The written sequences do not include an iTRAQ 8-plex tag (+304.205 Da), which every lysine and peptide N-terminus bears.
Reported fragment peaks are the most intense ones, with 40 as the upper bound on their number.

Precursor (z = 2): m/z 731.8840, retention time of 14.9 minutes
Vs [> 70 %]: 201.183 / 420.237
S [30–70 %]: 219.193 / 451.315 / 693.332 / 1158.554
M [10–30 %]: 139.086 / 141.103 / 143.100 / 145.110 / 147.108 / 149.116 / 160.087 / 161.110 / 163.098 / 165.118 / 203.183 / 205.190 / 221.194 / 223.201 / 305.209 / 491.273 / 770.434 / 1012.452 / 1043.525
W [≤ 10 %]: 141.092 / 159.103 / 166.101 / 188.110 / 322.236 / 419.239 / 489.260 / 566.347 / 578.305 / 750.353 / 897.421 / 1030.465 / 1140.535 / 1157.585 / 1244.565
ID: DASDGFDK
Confidence in the match: high
Other candidates: none in contention
Modified residues: only the fixed ones; Molecular formula: C49[13C]14H99N15[15N]2O22; Error: -1.8 ppm; Matched intensity: 33%; Bond coverage: 7 of 7; Protein match: Microtubule-associated protein 1Aa (A0A3Q1ES06); Protein's organism: Acanthochromis polyacanthus; Observed mass: 1461.753 Da
Peak labels:
- b1, 420.237
- y1, 451.315
- b4, 693.332
- b7, 1012.452
- y4, 770.434
- b2, 491.273
- cleaved tag, 305.209
- y7, 1043.525
- y2, 566.347
- b6, 897.421
- b3, 578.305
- b5, 750.353

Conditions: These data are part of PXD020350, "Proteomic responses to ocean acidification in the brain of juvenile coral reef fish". organism=Acanthochromis polyacanthus. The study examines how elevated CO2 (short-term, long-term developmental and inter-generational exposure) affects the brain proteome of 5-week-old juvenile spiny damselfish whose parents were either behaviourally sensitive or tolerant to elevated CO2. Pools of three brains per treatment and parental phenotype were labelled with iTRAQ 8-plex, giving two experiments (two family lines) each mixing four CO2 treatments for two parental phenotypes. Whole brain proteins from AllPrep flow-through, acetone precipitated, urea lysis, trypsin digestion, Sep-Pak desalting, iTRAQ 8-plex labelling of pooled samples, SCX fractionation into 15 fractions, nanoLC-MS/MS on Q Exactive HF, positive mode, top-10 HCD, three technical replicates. Conditions of this sample: material: whole brain; time: juvenile, 5 weeks old; extract: protein, tryptic peptides, SCX fractionated; mixed channels: control and elevated CO2 (short-term, long-term, inter-generational) for sensitive and tolerant parental phenotypes. Digestion was done with trypsin. Measured on Q Exactive HF.